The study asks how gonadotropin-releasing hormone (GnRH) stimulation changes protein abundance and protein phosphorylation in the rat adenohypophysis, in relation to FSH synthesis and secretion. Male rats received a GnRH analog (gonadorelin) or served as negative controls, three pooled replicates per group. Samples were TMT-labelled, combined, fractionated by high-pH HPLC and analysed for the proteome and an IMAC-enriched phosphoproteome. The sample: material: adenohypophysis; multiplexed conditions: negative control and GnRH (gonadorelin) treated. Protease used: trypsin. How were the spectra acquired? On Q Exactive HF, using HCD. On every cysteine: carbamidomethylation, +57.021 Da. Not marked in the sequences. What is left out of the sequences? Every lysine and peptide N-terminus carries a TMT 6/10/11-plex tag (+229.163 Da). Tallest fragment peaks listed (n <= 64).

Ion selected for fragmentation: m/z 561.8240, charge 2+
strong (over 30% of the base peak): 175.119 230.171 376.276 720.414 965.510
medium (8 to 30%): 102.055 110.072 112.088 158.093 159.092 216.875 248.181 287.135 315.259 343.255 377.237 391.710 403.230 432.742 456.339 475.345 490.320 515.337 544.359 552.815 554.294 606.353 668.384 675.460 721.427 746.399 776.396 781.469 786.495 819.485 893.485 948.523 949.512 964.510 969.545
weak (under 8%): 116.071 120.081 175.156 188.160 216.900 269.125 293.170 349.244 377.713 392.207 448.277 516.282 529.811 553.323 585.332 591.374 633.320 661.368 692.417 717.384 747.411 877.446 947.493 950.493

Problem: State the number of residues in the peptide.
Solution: Peptide length = 7 residues.

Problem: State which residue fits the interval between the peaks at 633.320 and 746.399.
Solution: The separation is 113.079, consistent with leucine or isoleucine (L/I) at residue mass 113.084.

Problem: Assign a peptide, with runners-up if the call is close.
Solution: FLTEVER, very strong

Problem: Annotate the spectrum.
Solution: imm E 102.06 | imm R-17 112.09 | imm F 120.08 | y1-17 158.09 | y1 175.12 | intact tag 230.17 | y2-17 287.14 | a1 349.24 | b1 377.24 | y3 403.23 | b2 490.32 | precursor-18^2+ 552.82 | b3 591.37 | y5 633.32 | a4 692.42 | b4 720.41 | y6 746.40 | b5 819.49 | b6 948.52

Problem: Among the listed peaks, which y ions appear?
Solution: y1, y3, y5 and y6.

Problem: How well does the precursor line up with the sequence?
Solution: The deviation from the calculated m/z of 561.8215 is +4.5 ppm.

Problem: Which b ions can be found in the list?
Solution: b1, b2, b3, b4, b5 and b6.